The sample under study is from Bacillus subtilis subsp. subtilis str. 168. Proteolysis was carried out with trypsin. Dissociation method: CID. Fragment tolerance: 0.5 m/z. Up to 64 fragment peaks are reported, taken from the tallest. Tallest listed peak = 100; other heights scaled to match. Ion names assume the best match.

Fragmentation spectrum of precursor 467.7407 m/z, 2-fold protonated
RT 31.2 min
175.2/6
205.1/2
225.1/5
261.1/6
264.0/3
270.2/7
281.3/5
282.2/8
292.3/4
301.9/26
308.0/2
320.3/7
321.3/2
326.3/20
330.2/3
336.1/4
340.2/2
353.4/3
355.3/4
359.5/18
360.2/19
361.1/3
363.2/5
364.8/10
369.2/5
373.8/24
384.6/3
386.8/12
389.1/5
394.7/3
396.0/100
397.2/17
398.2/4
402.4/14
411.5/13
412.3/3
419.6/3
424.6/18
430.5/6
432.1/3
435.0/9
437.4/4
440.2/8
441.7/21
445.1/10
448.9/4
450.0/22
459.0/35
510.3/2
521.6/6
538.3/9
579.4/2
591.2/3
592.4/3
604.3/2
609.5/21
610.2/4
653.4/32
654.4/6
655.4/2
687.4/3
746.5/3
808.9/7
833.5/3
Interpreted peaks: 396.0 [y7++], 459.0 [parent-H2O++], 653.4 [y6], 373.8 [b7++], 609.5 [b6], 326.3 [y3], 424.6 [y8++], 397.2 [b4], 402.4 [b8++], 386.8 [y7-H2O++], 538.3 [y5], 282.2 [b3], 654.4 [y6 iso1], 369.2 [a4], 398.2 [b4 iso1], 746.5 [b7], 510.3 [b5]
Sequences that fit:
1. SGHDIVHGL	almost certain, 99%
Mods: none
Chemical formula: C40H63N13O13
Monoisotopic mass: 933.4668 Da
Error: +0.0 ppm
Matched intensity: 53%
Backbone bonds with an ion: 8 of 8
Source protein: Putative aminopeptidase YhfE (yhfE, O07603)
Neutral mass: 933.467 Da
Order not shown by the fragments: none